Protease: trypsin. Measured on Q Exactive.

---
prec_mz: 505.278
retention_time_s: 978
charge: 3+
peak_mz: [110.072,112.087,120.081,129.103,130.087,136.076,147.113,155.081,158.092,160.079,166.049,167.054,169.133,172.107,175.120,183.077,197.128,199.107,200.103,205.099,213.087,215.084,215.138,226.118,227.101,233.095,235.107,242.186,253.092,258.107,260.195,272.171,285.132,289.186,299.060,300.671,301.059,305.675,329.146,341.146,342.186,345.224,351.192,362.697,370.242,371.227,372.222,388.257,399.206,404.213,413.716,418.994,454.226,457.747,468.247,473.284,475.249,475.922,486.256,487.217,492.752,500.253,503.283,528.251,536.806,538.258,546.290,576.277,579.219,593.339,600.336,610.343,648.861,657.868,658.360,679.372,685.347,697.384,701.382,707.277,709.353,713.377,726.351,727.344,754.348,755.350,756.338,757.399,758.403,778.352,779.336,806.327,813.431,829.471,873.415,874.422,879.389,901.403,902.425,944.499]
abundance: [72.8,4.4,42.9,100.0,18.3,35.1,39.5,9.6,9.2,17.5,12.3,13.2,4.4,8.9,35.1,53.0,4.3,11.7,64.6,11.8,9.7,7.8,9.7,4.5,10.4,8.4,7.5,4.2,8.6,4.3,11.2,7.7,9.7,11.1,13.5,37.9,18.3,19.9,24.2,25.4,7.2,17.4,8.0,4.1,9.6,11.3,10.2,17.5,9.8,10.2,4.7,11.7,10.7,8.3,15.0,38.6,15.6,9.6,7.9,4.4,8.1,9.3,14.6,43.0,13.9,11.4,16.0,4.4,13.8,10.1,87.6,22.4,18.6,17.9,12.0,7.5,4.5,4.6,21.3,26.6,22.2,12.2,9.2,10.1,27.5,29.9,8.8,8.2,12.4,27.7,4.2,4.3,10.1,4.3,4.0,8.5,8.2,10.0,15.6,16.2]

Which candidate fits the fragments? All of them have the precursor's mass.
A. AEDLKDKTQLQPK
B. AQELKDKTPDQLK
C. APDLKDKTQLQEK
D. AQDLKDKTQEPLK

B fits best. Count the b and y ions that match: 2 for A, 18 for B, 2 for C and 4 for D.

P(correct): 0.99
Marked peaks:
y1: 147.11
y2: 260.20
y3: 388.26
y4: 503.28
y5: 600.34
y5^2+: 300.67
y6: 701.38
y6^2+: 351.19
y7: 829.47
y8: 944.50
y9^2+: 536.81
y10^2+: 593.34
y11^2+: 657.87
b2: 200.10
b3: 329.15
b6: 685.35
b7: 813.43
b8^2+: 457.75
y1-H2O: 129.10
y1-NH3: 130.09
y2-H2O: 242.19
y3-H2O: 370.24
y3-NH3: 371.23
y4-NH3: 486.26
y6-H2O^2+: 342.19
y11-H2O^2+: 648.86
y12-NH3^2+: 713.38
b2-NH3: 183.08
a2: 172.11
internal PDQ: 341.15
internal KDK: 372.22
Further peaks fit a co-eluting peptide: RNAGEPEFHQAVR, 3+, precursor 504.25. Ions: y1 175.12, y3 345.22, b4 399.21, y4 473.28, b5 528.25, y5 610.34, b7 754.35